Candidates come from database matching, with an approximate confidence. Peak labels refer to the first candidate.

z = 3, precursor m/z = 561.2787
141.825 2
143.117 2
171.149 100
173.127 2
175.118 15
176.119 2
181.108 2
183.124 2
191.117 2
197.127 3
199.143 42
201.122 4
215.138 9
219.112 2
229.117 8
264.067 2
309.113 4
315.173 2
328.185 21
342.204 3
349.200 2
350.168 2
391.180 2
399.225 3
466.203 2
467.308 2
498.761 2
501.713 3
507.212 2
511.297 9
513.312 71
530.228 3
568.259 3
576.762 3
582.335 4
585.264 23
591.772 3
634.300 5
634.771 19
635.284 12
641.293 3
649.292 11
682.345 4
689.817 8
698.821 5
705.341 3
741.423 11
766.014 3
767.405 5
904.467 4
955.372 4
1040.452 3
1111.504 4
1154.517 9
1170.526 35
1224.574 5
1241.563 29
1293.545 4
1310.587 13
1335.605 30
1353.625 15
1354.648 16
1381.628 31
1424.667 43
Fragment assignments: 175.118 y1 | 513.312 y4 | 466.203 y7 2+ | 501.713 y8 2+ | 1170.526 y10 | 1241.563 y11 | 1354.648 y12 | 199.143 b2 | 328.185 b3 | 585.264 b11 2+ | 576.762 y10-H2O 2+ | 171.149 a2 | 201.122 internal-VE-CO | 229.117 internal-VE | 342.204 internal-VEI
Best match: VVEIAPAAHLDPQLR and an iron(III) ion in place of three protons (+52.911 Da), position not fixed by the fragments 0.90
Source protein: Pyruvate carboxylase, mitochondrial (PC, P11498); Residues: 274-288; Organism: Homo sapiens

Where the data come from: Sample: Homo sapiens. Sample details: strain: HCT116; material: cells; treatment: doxorubicin and biotin; dose: doxorubicin 1 µM; biotin 50 µM; time: 24 h; medium: McCoy's 5A with dialyzed FBS; extract: streptavidin enrichment of biotinylated proteins. Enzymatic digestion was performed using trypsin. The spectra were recorded on Q Exactive. The peak lists were processed by MaxQuant, which moves fragments of known charge to their 1+ m/z.